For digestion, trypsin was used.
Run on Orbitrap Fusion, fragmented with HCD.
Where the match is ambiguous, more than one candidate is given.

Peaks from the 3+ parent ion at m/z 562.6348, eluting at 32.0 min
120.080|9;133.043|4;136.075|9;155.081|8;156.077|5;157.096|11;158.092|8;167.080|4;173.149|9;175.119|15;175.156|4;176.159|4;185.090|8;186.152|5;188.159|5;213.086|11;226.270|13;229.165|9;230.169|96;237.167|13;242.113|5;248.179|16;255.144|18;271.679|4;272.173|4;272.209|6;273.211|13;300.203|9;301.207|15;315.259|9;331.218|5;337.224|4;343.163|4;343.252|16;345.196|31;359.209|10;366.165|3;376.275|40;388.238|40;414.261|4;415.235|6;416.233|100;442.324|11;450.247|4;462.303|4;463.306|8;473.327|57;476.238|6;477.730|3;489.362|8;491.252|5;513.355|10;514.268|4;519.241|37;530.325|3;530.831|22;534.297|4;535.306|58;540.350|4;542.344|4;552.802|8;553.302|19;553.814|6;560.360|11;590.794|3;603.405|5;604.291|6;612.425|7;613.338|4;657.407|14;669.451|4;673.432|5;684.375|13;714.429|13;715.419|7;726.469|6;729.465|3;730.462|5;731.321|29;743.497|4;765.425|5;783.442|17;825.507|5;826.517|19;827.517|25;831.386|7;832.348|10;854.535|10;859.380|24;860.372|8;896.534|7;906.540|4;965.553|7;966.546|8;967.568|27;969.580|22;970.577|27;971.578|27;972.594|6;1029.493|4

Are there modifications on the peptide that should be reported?
Yes, the peptide has a TMT 6/10/11-plex tag on the N-terminus, carbamidomethylation on C2 and a TMT 6/10/11-plex tag on K11.

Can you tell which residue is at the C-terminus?
It is lysine (K).

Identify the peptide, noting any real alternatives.
[TMT6plex]-EC[Carbamidomethyl]PDQLGPSPK[TMT6plex] (very high)

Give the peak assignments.
133.043 → imm. C(cam)
230.169 → cleaved tag
237.167 → y2^2
242.113 → internal-GPS
271.679 → y3-H2O^2
272.173 → y3-NH3^2
331.218 → a1
359.209 → b1
376.275 → y1
414.261 → y6^2
473.327 → y2
491.252 → a2
519.241 → b2
542.344 → y3-H2O
560.360 → y3
657.407 → y4
714.429 → y5
731.321 → b4
827.517 → y6
831.386 → a5
859.380 → b5
1029.493 → b7

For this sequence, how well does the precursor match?
The calculated m/z equals 562.6359; accordingly, the error equals -2.0 ppm.

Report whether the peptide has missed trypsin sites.
No site was missed.

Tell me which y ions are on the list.
y1, y2, y3, y4, y5 and y6.